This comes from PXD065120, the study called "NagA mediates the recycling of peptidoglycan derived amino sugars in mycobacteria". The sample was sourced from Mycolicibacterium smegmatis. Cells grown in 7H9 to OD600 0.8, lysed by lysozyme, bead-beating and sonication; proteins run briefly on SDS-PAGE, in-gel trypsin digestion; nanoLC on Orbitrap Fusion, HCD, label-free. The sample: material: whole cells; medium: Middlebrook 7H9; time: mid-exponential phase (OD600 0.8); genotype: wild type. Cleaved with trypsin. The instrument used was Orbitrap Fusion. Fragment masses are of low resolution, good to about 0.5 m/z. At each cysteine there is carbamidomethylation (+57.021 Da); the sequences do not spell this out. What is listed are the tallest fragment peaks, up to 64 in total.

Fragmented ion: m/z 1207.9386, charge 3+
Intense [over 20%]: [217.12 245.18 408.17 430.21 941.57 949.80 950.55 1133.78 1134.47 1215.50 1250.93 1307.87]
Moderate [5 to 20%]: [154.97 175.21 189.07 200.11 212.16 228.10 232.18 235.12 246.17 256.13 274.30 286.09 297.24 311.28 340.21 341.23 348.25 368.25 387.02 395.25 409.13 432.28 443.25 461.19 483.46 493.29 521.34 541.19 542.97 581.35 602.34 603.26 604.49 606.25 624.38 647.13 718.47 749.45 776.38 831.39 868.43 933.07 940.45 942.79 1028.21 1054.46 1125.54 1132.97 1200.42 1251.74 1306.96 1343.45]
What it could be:
1. SEPFYITTAIAYPNGVPHIGHAYEYIATDAIAR (0.90)
Monoisotopic mass: 3620.7940 Da | Matched intensity: 31% | Bond coverage: 9 of 32 | Species: Mycolicibacterium smegmatis | Precursor neutral mass: 3620.794 Da | Order not shown by the fragments: S1-E2, P3-F4, I6-A9, I10-V16, P17-H21, A22-Y23, E24-D29, A30-A32
Ions assigned:
175.21  y(1)
430.21  y(4)
949.80  y(17)++
1306.96  y(24)++
217.12  b(2)
461.19  b(4)
624.38  b(5)
1133.78  b(21)++
1250.93  b(23)++
228.10  y(2)-H2O
443.25  b(4)-H2O
606.25  b(5)-H2O
189.07  a(2)